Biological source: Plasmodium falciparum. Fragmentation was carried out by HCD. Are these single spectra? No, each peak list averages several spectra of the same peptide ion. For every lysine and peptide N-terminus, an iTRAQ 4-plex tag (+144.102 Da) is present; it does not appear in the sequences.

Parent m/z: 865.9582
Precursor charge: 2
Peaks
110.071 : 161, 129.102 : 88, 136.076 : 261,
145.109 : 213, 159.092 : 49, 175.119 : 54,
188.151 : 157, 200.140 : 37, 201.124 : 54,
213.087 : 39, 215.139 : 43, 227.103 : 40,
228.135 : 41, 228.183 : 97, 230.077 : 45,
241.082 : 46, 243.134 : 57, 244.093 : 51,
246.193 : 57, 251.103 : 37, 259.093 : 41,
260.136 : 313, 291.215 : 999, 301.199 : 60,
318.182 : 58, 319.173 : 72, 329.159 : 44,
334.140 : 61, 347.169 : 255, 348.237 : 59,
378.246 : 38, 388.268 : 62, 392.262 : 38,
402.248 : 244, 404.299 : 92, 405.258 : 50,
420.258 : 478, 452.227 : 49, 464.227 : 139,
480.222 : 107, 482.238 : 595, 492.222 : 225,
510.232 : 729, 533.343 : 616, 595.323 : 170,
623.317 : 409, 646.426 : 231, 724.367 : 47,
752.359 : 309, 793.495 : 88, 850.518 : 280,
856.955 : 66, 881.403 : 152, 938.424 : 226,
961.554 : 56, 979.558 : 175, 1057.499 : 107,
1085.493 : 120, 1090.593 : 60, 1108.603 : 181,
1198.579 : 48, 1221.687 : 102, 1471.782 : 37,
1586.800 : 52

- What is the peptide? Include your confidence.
  DSYLEEGFILEK (prob. 99%)

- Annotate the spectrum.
  136.076 Imm-Y
145.109 cleaved tag
215.139 internal LE-CO
241.082 internal EE-H2O
243.134 internal LE
251.103 internal SY
259.093 internal EE
260.136 b1
291.215 y1
318.182 internal GFI
319.173 a2
329.159 b2-H2O
334.140 internal EGF
347.169 b2
402.248 y2-H2O
420.258 y2
482.238 a3
492.222 b3-H2O
510.232 b3
533.343 y3
595.323 a4
623.317 b4
646.426 y4
724.367 a5
752.359 b5
793.495 y5
850.518 y6
856.955 p-H2O^2
881.403 b6
938.424 b7
961.554 y7-H2O
979.558 y7
1057.499 a8
1085.493 b8
1090.593 y8-H2O
1108.603 y8
1198.579 b9
1221.687 y9
1471.782 y11

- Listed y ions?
  y1, y2, y3, y4, y5, y6, y7, y8, y9 and y11.

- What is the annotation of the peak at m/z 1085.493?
  It is b8 at m/z 1085.493: the first 8 residues (DSYLEEGF), charge 1+.

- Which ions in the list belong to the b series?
  b1, b2, b3, b4, b5, b6, b7, b8 and b9.